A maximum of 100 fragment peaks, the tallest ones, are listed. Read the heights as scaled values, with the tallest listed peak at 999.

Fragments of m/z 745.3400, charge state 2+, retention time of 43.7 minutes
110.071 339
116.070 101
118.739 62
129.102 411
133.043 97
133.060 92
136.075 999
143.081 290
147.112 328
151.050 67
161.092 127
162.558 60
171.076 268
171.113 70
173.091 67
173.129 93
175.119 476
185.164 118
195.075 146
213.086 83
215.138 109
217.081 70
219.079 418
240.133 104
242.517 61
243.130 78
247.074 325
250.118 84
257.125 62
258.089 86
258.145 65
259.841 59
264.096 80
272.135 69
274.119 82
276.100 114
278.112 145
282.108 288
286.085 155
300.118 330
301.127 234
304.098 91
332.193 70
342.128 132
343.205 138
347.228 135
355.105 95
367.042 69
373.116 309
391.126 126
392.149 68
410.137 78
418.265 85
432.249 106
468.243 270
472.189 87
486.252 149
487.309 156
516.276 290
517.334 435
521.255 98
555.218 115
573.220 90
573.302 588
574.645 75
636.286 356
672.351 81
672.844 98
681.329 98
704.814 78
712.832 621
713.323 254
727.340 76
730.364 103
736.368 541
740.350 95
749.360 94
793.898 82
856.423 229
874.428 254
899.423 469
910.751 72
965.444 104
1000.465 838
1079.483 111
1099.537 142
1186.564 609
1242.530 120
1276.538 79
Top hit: (ac)-TC(cam)SVTYYGPSGQK [90%]
Modified residues: acetylation on the N-terminus and carbamidomethylation on C2 | Chemical formula: C64H96N16O23S | Mass error: +6.7 ppm | Cleavages seen: 9 of 12 | Protein: CD166 antigen (ALCAM, Q13740) | Residues: 219-231 | Species: Homo sapiens | Observed mass: 1488.665 Da | Order taken from the database: T1-C2, P9-S10, G11-Q12
Fragment assignments:
116.070 → a1+
129.102 → y1-H2O+
133.043 → imm C(cam)
136.075 → imm Y
147.112 → y1+
258.145 → y2-NH3+
276.100 → a2+
286.085 → b2-H2O+
304.098 → b2+
332.193 → y3+
373.116 → b3-H2O+
391.126 → b3+
472.189 → b4-H2O+
516.276 → y5+
573.302 → y6+
736.368 → y7+
899.423 → y8+
1000.465 → y9+
1099.537 → y10+
1186.564 → y11+

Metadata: The sample is from Homo sapiens. Conditions of this sample: material: cultured cells; medium: RPMI 1640 with 10% fetal calf serum. Peptides were fragmented with HCD.